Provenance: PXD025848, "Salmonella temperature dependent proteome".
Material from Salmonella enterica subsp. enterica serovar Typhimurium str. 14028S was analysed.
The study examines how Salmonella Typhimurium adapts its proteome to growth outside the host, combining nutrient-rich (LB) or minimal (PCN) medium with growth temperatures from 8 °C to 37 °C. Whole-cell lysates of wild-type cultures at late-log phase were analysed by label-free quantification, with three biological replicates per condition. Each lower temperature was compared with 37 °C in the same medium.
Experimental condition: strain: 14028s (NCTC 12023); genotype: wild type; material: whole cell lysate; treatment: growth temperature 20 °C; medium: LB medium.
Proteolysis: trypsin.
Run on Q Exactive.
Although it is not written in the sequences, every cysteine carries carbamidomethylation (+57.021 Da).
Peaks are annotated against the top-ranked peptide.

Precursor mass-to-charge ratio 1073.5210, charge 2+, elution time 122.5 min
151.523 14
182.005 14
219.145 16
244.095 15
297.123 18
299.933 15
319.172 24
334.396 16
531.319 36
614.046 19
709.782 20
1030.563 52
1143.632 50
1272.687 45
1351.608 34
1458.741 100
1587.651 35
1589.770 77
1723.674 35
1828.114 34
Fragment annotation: [(319.172, "y3 +GSR"), (531.319, "y5 +VI"), (1030.563, "y10"), (1143.632, "y11 +L"), (1272.687, "y12 +E"), (1458.741, "y14 +GE"), (1589.770, "y15 +M"), (244.095, "int(NE)")]
Call: DVVNEMGEELDADVVVIGSR (prob. 0.90)
Mods: none; Molecular formula: C89H148N24O35S; Matched intensity: 60%; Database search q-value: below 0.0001; Residues whose order the peaks leave open: D1-E5, G7-E8, D11-V15, V16-I17, G18-R20